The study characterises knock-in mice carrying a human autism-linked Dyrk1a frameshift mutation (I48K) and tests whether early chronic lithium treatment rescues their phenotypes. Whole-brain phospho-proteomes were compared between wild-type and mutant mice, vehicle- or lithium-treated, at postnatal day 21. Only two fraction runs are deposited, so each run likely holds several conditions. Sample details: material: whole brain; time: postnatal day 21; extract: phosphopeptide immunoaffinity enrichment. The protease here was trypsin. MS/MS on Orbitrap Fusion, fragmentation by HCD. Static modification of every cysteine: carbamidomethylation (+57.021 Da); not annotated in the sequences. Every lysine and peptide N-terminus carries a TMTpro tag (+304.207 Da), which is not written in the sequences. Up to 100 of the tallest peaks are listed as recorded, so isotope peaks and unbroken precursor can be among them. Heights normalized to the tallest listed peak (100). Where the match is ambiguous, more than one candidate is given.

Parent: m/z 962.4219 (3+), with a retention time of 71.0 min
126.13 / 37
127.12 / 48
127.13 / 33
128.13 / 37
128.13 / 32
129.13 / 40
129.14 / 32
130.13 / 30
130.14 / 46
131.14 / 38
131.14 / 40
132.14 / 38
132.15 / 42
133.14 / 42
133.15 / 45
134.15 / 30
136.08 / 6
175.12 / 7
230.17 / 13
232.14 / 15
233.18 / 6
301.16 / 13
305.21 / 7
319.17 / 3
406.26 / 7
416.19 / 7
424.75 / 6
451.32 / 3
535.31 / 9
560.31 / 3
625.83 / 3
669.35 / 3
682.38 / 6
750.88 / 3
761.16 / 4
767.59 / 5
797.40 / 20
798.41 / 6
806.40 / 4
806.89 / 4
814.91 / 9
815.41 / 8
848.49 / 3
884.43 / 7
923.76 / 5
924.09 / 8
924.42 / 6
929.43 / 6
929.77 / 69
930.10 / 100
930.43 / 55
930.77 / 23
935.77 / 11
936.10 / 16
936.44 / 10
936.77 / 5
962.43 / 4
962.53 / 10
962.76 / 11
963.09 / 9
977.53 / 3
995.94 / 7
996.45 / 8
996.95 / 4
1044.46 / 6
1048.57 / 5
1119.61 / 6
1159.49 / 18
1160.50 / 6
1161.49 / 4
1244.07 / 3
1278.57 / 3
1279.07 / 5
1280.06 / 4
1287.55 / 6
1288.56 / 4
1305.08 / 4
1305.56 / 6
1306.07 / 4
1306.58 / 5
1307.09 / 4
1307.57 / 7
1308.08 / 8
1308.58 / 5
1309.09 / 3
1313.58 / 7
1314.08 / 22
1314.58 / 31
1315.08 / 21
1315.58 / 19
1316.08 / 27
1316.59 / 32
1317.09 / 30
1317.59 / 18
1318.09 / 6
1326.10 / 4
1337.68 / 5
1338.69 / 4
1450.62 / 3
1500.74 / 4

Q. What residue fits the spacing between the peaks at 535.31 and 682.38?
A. A gap of 147.07 fits phenylalanine (F), residue mass 147.07.

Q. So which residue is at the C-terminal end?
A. Arginine (R).

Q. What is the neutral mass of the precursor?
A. A neutral mass of 2884.244 Da follows from (m/z − 1.00728) × 3.

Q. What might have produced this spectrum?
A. TEFDSCDQYSMAAEKDS(ph)GR, firm, 99%

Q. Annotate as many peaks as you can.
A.
ion	m/z
tag reporter	126.13
tag reporter	127.12
tag reporter	127.13
tag reporter	128.13
tag reporter	128.13
tag reporter	129.13
tag reporter	129.14
tag reporter	130.13
tag reporter	130.14
tag reporter	131.14
tag reporter	131.14
tag reporter	132.14
tag reporter	132.15
tag reporter	133.14
tag reporter	133.15
tag reporter	134.15
immonium Y	136.08
y1	175.12
y2	232.14
y3-H3PO4	301.16
tag ion	305.21
b1	406.26
y4-H3PO4	416.19
y5-H3PO4(2+)	424.75
b2	535.31
y8-H3PO4(2+)	560.31
y9-H3PO4(2+)	625.83
y10-H3PO4(2+)	669.35
b3	682.38
y11-H3PO4(2+)	750.88
b4	797.40
b4 isotope	798.41
y12-H3PO4(2+)	814.91
y12-H3PO4(2+) isotope	815.41
y5-H3PO4	848.49
b5	884.43
p-H3PO4(3+)	929.77
p-H3PO4(3+) isotope	930.10
p-H3PO4(3+) 2nd isotope	930.43
p-H3PO4(3+) 3rd isotope	930.77
p(3+)	962.43
p(3+) isotope	962.76
p(3+) 2nd isotope	963.09
y6-H3PO4	977.53
y15-H3PO4(2+)	995.94
y15-H3PO4(2+) isotope	996.45
y15-H3PO4(2+) 2nd isotope	996.95
b6	1044.46
y7-H3PO4	1048.57
y8-H3PO4	1119.61
b7	1159.49
b7 isotope	1160.50
b7 2nd isotope	1161.49
b16(2+)	1244.07
b8	1287.55
b8 isotope	1288.56
y10-H3PO4	1337.68
y10-H3PO4 isotope	1338.69
b9	1450.62
y11-H3PO4	1500.74

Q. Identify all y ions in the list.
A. y1 and y2.

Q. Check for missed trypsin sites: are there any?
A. Count: 1. Location: after K15.

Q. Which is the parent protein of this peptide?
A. Brefeldin A-inhibited guanine nucleotide-exchange protein 3 (Arfgef3, Q3UGY8), residues 602 to 620.